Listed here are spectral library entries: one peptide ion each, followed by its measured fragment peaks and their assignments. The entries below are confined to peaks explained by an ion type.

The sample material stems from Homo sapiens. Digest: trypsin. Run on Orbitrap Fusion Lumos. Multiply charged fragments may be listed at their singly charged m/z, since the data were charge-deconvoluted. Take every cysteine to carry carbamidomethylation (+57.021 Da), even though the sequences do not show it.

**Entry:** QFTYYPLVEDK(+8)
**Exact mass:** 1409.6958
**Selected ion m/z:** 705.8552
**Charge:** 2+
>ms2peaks
1. 120.081 : 13 imm(F)
2. 136.076 : 55 imm(Y)
3. 248.139 : 20 a2
4. 270.154 : 6 y2
5. 276.134 : 8 b2
6. 359.171 : 9 b3-H2O
7. 377.182 : 8 b3
8. 498.265 : 6 y4
9. 523.222 : 6 b4-NH3
10. 708.403 : 100 y6
11. 871.466 : 68 y7
12. 1034.529 : 24 y8
13. 1135.576 : 50 y9
Estimated confidence: confident

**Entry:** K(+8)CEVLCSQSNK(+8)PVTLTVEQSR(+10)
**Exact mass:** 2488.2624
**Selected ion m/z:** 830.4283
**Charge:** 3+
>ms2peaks
1. 389.149 : 3 internal CEV
2. 400.218 : 5 y3
3. 529.260 : 3 y4
4. 628.331 : 5 y5
5. 638.341 : 3 b5
6. 729.377 : 14 y6
7. 798.375 : 6 b6
8. 842.456 : 8 y7
9. 846.454 : 5 y15²⁺
10. 943.509 : 21 y8
11. 1013.468 : 6 b8
12. 1032.552 : 3 y18²⁺
13. 1042.581 : 4 y9
14. 1139.632 : 100 y10
15. 1350.648 : 9 b11
16. 1851.945 : 11 y16
17. 1965.021 : 14 y17
18. 2193.127 : 24 y19
19. 2353.162 : 43 y20
Estimated confidence: confident

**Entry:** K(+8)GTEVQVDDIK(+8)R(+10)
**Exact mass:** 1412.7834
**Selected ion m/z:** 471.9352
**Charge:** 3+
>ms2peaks
1. 185.127 : 25 y1
2. 434.321 : 21 y3
3. 523.297 : 28 b5
4. 549.348 : 28 y4
5. 651.356 : 36 b6
6. 664.375 : 100 y5
7. 763.443 : 63 y6
Estimated confidence: confident